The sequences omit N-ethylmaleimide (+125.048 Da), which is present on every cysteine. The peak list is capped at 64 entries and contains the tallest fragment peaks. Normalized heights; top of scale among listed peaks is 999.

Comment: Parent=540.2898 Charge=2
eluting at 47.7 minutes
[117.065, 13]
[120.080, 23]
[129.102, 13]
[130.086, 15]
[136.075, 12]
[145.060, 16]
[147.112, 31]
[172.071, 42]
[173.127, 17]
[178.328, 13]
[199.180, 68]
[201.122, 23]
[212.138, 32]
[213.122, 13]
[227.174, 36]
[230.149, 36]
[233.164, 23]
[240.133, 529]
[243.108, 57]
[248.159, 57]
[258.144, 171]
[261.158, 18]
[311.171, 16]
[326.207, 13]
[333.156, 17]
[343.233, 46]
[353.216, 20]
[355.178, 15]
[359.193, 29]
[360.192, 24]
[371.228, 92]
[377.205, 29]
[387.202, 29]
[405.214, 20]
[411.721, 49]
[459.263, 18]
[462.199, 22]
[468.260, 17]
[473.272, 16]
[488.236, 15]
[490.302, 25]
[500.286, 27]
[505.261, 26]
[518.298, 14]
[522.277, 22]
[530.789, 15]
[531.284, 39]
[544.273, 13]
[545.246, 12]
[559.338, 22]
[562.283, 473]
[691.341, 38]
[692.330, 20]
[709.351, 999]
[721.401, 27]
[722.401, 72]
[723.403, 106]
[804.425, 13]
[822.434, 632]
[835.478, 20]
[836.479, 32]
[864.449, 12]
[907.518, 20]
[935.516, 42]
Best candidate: GSLLFGQETK (0.50); else GSILFGQETK (0.50)
Neutral mass: 1078.565 Da
Annotation, assuming the first: 147.112 (y1+ +K); 248.159 (y2+ +T); 377.205 (y3+ +E); 505.261 (y4+ +Q); 562.283 (y5+ +G); 709.351 (y6+ +F); 355.178 (y6++); 822.434 (y7+ +L); 411.721 (y7++); 935.516 (y8+ +L); 468.260 (y8++); 145.060 (b2+ +GS); 258.144 (b3+ +L); 371.228 (b4+ +L); 518.298 (b5+ +F); 129.102 (y1-H2O+); 130.086 (y1-NH3+); 359.193 (y3-H2O+); 488.236 (y4-NH3+); 544.273 (y5-H2O+); 691.341 (y6-H2O+); 692.330 (y6-NH3+); 804.425 (y7-H2O+); 459.263 (y8-H2O++); 240.133 (b3-H2O+); 353.216 (b4-H2O+); 500.286 (b5-H2O+); 117.065 (a2+); 230.149 (a3+); 343.233 (a4+); 490.302 (a5+); 531.284 (precursor-H2O++); 173.127 (SL-CO internal); 199.180 (LL-CO internal); 201.122 (SL internal); 227.174 (LL internal); 233.164 (LF-CO internal); 261.158 (LF internal); 333.156 (FGQ internal); 462.199 (FGQE internal); 120.080 (immonium F)

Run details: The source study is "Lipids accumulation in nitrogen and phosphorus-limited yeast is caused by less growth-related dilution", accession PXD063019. The study's record names Yarrowia lipolytica and Rhodotorula toruloides. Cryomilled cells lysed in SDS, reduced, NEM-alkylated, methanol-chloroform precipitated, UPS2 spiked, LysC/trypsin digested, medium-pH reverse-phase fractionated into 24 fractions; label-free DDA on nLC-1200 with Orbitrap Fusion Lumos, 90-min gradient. The sample: strain: IFO0880; material: cells; method: label-free data-dependent acquisition, Orbitrap Fusion Lumos. Protease: trypsin. Spectra were acquired by HCD fragmentation.